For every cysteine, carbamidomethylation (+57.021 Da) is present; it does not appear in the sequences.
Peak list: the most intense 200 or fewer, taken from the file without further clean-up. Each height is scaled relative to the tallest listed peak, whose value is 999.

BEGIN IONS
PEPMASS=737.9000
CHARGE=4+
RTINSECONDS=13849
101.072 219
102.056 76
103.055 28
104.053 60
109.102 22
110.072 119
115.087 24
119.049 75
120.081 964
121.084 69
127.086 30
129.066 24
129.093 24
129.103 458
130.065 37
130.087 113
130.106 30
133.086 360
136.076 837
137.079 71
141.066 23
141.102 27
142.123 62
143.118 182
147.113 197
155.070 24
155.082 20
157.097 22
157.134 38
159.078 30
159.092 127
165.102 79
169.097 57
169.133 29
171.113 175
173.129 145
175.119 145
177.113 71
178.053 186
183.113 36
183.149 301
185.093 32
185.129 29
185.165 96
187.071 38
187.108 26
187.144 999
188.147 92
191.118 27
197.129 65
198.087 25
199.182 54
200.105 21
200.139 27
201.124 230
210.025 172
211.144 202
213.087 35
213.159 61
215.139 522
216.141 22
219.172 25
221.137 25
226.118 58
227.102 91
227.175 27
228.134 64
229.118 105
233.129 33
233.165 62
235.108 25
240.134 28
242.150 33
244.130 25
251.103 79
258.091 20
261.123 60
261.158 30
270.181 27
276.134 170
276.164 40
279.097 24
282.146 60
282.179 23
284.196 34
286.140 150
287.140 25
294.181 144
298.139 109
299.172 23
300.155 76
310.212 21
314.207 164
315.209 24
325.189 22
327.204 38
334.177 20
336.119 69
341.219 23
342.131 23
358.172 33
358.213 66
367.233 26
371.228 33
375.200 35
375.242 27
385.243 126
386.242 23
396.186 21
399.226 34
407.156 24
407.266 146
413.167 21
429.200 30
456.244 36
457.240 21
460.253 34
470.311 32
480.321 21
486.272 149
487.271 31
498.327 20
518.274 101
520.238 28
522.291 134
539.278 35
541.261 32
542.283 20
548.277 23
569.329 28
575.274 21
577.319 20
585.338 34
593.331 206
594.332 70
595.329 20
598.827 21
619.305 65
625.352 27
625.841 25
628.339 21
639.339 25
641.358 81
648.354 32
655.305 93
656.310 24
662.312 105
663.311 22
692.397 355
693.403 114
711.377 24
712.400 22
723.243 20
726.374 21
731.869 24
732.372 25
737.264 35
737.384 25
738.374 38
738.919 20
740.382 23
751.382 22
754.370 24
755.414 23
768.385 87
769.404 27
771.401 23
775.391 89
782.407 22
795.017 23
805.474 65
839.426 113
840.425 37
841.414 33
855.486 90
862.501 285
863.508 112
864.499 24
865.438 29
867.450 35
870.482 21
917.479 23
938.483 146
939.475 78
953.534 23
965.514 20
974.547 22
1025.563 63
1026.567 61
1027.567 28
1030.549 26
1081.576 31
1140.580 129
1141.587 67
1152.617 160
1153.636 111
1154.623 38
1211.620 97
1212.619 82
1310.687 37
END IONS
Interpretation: TIVAINKDPEAPIFQVADYGIVADLFK as its M+1 isotope (85%); else TIVAINKDPEAPIFQ[Deamidated]VADYGIVADLFK (5%)
Either deamidation, or the instrument picked a heavier isotope.
Mods: none | Matched intensity: 67% | Bond coverage: 21 of 26 | Organism: Homo sapiens | Precursor neutral mass: 2947.571 Da (M+1 peak)
Annotated peaks under the best match: imm. Q at 101.07, imm. E at 102.06, imm. F at 120.08, imm. F isotope at 121.08, y1-H2O at 129.10, y1-NH3 at 130.09, y1-H2O isotope at 130.11, imm. Y at 136.08, imm. Y isotope at 137.08, internal AP-CO at 141.10, internal VA-CO at 143.12, y1 at 147.11, internal AI-CO at 157.13, internal AD-CO at 159.08, internal AP at 169.10, internal VA at 171.11, internal PI-CO at 183.15, internal DP-CO at 185.09, internal AI at 185.13, internal IV-CO at 185.17, internal AD at 187.07, a2 at 187.14, a2 isotope at 188.15, b2-H2O at 197.13, internal IN-CO at 200.14, internal DL-CO at 201.12, internal PI at 211.14, internal DP at 213.09, internal IV at 213.16, b2 at 215.14, b2 isotope at 216.14, internal PE at 227.10, internal IN at 228.13, internal DL at 229.12, internal IF-CO at 233.17, internal KD at 244.13, internal DY-CO at 251.10, internal IF at 261.16, internal GIV at 270.18, internal DY at 279.10, internal API at 282.18, internal IVA at 284.20, internal VAD at 286.14, internal VAD isotope at 287.14, y2 at 294.18, internal PEA at 298.14, internal AIN at 299.17, internal ADL at 300.16, b3 at 314.21, b3 isotope at 315.21, internal YGI at 334.18, internal DYG at 336.12, internal GIVA at 341.22, internal DPE at 342.13, internal NKD at 358.17, internal PIF at 358.21, b4-H2O at 367.23, internal FQV at 375.20, b4 at 385.24, internal IVAD at 399.23, internal ADYG at 407.16, y3 at 407.27, internal DPEA at 413.17, b5-H2O at 480.32, internal PIFQ at 486.27, internal PIFQ isotope at 487.27, b5 at 498.33, y4 at 522.29, internal PIFQV at 585.34, y5 at 593.33, y5 isotope at 594.33, b12 2+ at 625.35, y6 at 692.40, y6 isotope at 693.40, y13-NH3 2+ at 711.38, b14 2+ at 755.41, y7 at 805.47, b8 at 855.49, y8 at 862.50, y8 isotope at 863.51, y9 at 1025.56, y9 isotope at 1026.57, y9 2nd isotope at 1027.57, b10 at 1081.58, y10 at 1140.58, y10 isotope at 1141.59, b11 at 1152.62, y11 at 1211.62, y11 isotope at 1212.62, y12 at 1310.69
Further peaks fit a co-eluting peptide: AFGFNVLFYDPYLSDGVER (3+, m/z 737.02): y1 at 175.12, b3 at 276.13, y4 at 460.25, y5 at 575.27, y6 at 662.31, y7 at 775.39

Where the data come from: Taxon: Homo sapiens. Protease for the digest: trypsin. The peptide ions were fragmented by HCD.